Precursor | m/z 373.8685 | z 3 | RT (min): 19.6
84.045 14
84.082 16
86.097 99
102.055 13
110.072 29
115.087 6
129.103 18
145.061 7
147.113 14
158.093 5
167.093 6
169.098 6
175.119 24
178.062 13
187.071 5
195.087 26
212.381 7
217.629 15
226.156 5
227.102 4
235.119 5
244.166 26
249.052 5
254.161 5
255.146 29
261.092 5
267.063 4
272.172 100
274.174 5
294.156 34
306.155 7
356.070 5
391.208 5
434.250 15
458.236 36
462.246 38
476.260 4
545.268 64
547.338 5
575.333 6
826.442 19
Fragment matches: 175.119 -> y1 +R, 272.172 -> y2 +P, 458.236 -> y4 +GE, 545.268 -> y5 +S, 826.442 -> y8 +PAI, 294.156 -> b3 +VGH, 391.208 -> b4 +P, 462.246 -> b5 +A, 575.333 -> b6 +I, 158.093 -> y1-NH3, 254.161 -> y2-H2O, 255.146 -> y2-NH3, 129.103 -> a2, 434.250 -> a5, 547.338 -> a6, 145.061 -> int(SG), 167.093 -> int(GH-CO), 169.098 -> int(PA), 187.071 -> int(GE), 195.087 -> int(GH), 227.102 -> int(EP), 235.119 -> int(HP), 306.155 -> int(HPA), 84.045 -> imm. E-H2O, 86.097 -> imm. L/I, 102.055 -> imm. E, 110.072 -> imm. H
Assignment: VGHPAISGEPR
Certainty: 99%
Calculated monoisotopic mass: 1118.5833 Da
Precursor error: +0.4 ppm
Observed mass: 1118.584 Da
Order not shown by the fragments: V1-H3, G8-E9

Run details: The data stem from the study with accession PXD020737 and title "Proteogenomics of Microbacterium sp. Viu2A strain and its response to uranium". In terms of species, the sample is from Microbacterium sp. Recorded for this sample: strain: Viu2A. Cleaved with trypsin. The spectra were recorded on Q Exactive HF.